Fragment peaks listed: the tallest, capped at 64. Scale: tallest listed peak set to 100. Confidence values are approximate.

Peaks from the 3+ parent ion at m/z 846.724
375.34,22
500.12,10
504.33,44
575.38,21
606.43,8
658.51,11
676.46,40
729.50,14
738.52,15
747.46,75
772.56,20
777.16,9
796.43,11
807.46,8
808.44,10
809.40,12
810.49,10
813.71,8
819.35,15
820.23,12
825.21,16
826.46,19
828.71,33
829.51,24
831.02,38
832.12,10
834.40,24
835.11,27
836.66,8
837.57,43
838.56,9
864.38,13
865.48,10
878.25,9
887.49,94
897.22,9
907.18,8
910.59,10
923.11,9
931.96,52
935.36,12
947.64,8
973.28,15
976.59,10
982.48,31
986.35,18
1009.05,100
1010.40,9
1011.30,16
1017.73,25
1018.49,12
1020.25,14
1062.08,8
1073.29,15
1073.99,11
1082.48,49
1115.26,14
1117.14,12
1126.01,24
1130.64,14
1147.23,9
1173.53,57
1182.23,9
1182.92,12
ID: VADDVSNADVEEAM[Oxidation]ESIATAESIR, probability 0.99
Intensity explained: 56%
Bonds covered: 11 of 23
Neutral mass: 2537.150 Da
Order not shown by the fragments: V1-V5, N7-D9, E11-E15, S16-I17, I23-R24
Labelled peaks: y3 375.34, y4 504.33, y5 575.38, y6 676.46, y7 747.46, y9 947.64, y14 2+ 777.16, y15 2+ 826.46, y18 2+ 976.59, y19 2+ 1020.25, b9 887.49, b15 2+ 796.43, b18 2+ 931.96, b19 2+ 982.48, b21 2+ 1082.48, b22 2+ 1126.01, y7-H2O 729.50, b16-H2O 2+ 831.02, b18-H2O 2+ 923.11, b20-H2O 2+ 1009.05, b23-H2O 2+ 1173.53, b13 2+ or y6-H2O 658.51

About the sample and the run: The study's record names Bathymodiolus thermophilus and Bathymodiolus azoricus. Sample details: material: gill tissue. enzyme=trypsin. Low-resolution MS/MS; allow 0.5 m/z on fragment masses.